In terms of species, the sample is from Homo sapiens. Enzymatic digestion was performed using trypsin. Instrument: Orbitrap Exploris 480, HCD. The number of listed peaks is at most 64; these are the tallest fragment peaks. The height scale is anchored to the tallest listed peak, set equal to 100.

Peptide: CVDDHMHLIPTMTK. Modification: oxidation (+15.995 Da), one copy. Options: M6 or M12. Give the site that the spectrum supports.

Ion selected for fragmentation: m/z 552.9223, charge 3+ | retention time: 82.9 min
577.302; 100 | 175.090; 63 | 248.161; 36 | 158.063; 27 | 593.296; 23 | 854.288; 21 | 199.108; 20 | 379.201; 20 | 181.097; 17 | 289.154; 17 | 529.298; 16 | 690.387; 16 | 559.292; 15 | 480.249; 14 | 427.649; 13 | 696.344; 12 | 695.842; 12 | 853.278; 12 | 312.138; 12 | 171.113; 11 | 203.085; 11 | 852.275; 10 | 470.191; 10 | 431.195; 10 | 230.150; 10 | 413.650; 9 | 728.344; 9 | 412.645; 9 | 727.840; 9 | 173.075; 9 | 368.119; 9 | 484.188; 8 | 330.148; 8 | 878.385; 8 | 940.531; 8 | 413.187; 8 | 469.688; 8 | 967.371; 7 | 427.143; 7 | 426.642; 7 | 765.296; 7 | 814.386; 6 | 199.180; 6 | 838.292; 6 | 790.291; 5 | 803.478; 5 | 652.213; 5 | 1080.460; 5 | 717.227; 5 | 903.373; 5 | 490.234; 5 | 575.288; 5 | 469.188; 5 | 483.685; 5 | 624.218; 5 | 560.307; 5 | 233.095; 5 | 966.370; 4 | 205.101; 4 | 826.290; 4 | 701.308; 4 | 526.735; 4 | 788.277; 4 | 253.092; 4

The assignment to M6 agrees with y3 at 379.201, y5 at 577.302 and b7 at 854.288, while the assignment to M12 does not. CVDDHM[+15.9949]HLIPTMTK, modified at M6.

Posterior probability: 0.99
Fragment assignments: 577.302 y5 | 175.090 a2 | 248.161 y2 | 854.288 b7 | 199.108 int PT | 379.201 y3 | 181.097 y3-H2O++ | 289.154 y5++ | 690.387 y6 | 559.292 y5-H2O | 480.249 y4 | 427.649 b7++ | 696.344 y12-CH4SO++ iso1 | 695.842 y12-CH4SO++ | 312.138 int PTM-H2O | 171.113 int PT-CO | 203.085 b2 | 431.195 int PTMT | 230.150 y2-H2O | 728.344 y12++ iso1 | 727.840 y12++ | 368.119 int DDH | 484.188 b8++ | 330.148 int PTM | 940.531 y8 | 967.371 b8 | 790.291 b7-CH4SO | 803.478 y7 | 1080.460 b9 | 717.227 b6 | 903.373 b8-CH4SO | 233.095 int TM | 205.101 int TM-CO | 253.092 int DH